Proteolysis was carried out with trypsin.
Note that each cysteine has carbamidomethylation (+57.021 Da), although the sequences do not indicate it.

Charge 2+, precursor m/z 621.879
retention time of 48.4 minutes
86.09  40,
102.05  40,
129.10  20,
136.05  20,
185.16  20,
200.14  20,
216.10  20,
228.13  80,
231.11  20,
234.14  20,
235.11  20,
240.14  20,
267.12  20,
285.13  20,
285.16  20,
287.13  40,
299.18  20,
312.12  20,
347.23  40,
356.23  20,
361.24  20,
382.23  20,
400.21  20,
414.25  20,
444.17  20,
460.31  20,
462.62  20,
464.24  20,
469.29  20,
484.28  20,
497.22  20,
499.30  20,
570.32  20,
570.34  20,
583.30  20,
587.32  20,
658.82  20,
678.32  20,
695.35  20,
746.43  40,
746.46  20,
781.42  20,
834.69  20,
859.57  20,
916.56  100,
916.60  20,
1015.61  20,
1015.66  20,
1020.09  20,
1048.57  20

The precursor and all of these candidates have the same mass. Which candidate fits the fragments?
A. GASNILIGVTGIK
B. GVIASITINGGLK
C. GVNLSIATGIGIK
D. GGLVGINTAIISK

The peptide is GGLVGINTAIISK (D). Count the b and y ions that match: 0 for A, 0 for B, 0 for C and 7 for D.

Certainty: confident, 99%
Explained peaks:
  916.56 y(9)
  228.13 b(3)
  86.09 immonium L/I
  287.13 int. NTA
  347.23 y(3)
  746.43 y(7)
  129.10 y(1)-H2O
  200.14 a(3)
  234.14 y(2)
  400.21 int. INTA
  460.31 y(4)
  499.30 y(10)-H2O^2+
  1015.61 y(10)